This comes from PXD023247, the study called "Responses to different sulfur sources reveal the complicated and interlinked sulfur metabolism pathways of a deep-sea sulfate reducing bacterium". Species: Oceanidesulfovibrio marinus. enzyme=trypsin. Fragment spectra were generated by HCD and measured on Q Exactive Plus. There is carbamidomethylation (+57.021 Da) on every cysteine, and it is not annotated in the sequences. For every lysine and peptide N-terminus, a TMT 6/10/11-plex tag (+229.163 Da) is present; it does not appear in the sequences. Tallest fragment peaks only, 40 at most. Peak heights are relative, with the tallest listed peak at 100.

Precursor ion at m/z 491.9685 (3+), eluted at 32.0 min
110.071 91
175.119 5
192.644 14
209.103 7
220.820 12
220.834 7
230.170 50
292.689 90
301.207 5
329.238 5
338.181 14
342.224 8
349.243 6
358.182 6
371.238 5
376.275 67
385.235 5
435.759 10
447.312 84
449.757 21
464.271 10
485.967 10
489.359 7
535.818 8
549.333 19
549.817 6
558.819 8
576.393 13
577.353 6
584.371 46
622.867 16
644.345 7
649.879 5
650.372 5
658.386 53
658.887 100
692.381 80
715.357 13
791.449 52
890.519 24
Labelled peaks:
| m/z | ion |
|---|---|
| 376.275 | y1 |
| 447.312 | y2 |
| 584.371 | y3 |
| 292.689 | y3++ |
| 342.224 | y4++ |
| 301.207 | b1 |
| 464.271 | b2 |
| 577.353 | b3 |
| 692.381 | b4 |
| 791.449 | b5 |
| 890.519 | b6 |
| 485.967 | precursor-H2O+++ |
| 209.103 | int(HA) |
| 110.071 | imm(H) |
| 230.170 | whole tag |
Best candidate: AYLDVVHAK
How sure: 0.99
Chemical formula: C63[13C]8H114N14[15N]2O17
Share of listed intensity explained: 63%
Backbone bonds with an ion: 8 of 8
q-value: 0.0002
Protein: Uncharacterized protein (DQK91_06345, A0A6P1ZM60)
Species: Oceanidesulfovibrio marinus
Measured neutral mass: 1472.884 Da